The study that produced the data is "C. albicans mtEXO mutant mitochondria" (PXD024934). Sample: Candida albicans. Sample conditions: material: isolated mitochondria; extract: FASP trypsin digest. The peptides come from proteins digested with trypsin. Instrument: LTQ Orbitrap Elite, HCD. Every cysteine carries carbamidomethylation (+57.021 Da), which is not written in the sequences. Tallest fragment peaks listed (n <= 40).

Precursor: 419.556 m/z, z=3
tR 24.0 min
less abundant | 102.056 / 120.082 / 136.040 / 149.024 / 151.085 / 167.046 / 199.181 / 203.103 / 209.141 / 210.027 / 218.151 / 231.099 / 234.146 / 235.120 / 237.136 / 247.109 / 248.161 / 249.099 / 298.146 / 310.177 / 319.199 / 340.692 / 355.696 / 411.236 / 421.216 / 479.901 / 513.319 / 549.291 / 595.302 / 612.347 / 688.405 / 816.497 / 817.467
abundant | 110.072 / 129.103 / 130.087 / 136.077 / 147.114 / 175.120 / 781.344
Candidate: HVKDDITEATK, probability 99%
Calculated monoisotopic mass: 1255.6408 Da | Share of listed intensity explained: 46% | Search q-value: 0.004 | Organism: Candida albicans | Order not shown by the fragments: H1-V2, K3-D5, T7-E8
Labelled peaks:
- y1+, 147.11
- y2+, 248.16
- y3+, 319.20
- y5+, 549.29
- b2+, 237.14
- b5++, 298.15
- y1-H2O+, 129.10
- y1-NH3+, 130.09
- a2+, 209.14
- imm. E, 102.06
- imm. H, 110.07